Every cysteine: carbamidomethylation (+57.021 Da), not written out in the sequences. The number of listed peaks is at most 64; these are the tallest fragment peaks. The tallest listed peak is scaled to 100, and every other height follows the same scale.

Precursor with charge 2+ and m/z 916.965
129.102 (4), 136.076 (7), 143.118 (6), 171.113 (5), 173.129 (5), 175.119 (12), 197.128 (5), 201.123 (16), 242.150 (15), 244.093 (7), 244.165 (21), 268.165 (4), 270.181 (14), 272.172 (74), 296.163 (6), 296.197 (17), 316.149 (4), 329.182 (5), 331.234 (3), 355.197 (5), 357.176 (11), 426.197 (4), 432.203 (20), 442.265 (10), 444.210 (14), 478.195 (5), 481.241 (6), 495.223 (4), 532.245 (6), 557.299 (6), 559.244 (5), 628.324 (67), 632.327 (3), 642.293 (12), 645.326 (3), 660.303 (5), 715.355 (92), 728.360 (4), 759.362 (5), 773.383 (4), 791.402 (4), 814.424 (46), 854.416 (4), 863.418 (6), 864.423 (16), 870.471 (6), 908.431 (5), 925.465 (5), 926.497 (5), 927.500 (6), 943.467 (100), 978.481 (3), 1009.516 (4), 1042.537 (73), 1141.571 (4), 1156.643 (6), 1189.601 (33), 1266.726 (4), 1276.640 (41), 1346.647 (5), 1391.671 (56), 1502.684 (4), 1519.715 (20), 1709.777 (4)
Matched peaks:
  175.119 y(1)+
  272.172 y(2)+
  432.203 y(3)+
  628.324 y(5)+
  715.355 y(6)+
  814.424 y(7)+
  943.467 y(8)+
  1042.537 y(9)+
  1189.601 y(10)+
  1276.640 y(11)+
  1391.671 y(12)+
  1519.715 y(13)+
  201.123 b(2)+
  442.265 b(4)+
  557.299 b(5)+
  925.465 y(8)-H2O+
  1502.684 y(13)-NH3+
  296.197 b(3)-H2O+
  773.383 b(7)-H2O+
  173.129 a(2)+
  197.128 internal PV
  242.150 internal IQ
  244.093 internal QD
  316.149 internal EVS
  329.182 internal SIQ
  357.176 internal IQD
  444.210 internal SIQD
  478.195 internal QDSF
Putative IDs:
1. LSIQDSFVEVSPVCPR [0.99]
Calculated mass: 1831.9138 Da; Matched intensity: 78%; Bond coverage: 13 of 15; Source protein: Semaphorin-4B (SEMA4B, Q9NPR2); Residues: 808-823; Observed mass: 1831.915 Da; Residues whose order the peaks leave open: L1-S2, P12-V13

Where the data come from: Origin (species): Homo sapiens. Sample conditions: run type: fraction series; strain: MHCC97H; material: cells; health: hepatocellular carcinoma; method: Q Exactive, data-dependent LC-MS/MS; fraction: fraction 9. MS/MS fragmentation: HCD.